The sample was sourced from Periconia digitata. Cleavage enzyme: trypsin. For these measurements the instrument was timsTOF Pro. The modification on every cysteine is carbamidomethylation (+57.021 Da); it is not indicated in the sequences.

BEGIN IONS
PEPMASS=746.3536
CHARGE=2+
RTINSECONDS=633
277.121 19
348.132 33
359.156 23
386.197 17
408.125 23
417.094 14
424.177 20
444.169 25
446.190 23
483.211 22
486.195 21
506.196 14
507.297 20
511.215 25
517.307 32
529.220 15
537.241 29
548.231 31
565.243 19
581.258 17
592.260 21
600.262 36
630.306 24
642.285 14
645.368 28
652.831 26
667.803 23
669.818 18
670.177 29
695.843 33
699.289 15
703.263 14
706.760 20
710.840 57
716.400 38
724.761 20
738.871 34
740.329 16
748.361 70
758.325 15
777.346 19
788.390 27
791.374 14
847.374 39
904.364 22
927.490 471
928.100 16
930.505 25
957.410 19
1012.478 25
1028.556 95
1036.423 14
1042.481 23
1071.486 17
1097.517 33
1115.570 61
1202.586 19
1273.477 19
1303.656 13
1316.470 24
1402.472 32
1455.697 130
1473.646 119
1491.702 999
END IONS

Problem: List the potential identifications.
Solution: TSTSSTPNAQIQTR, probability 90%

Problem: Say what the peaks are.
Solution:
927.490	y8
1028.556	y9
1115.570	y10
847.374	b9
716.400	y6
695.843	y13++
517.307	y4
645.368	y5
446.190	b5-H2O
359.156	b4-H2O
1202.586	y11
957.410	b10-H2O
565.243	b6
1071.486	b11-NH3
758.325	b8-H2O
1303.656	y12

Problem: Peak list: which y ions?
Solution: y4, y5, y6, y8, y9, y10, y11, y12 and y13.

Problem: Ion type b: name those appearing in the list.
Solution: b6 and b9.

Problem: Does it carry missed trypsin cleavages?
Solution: No, none.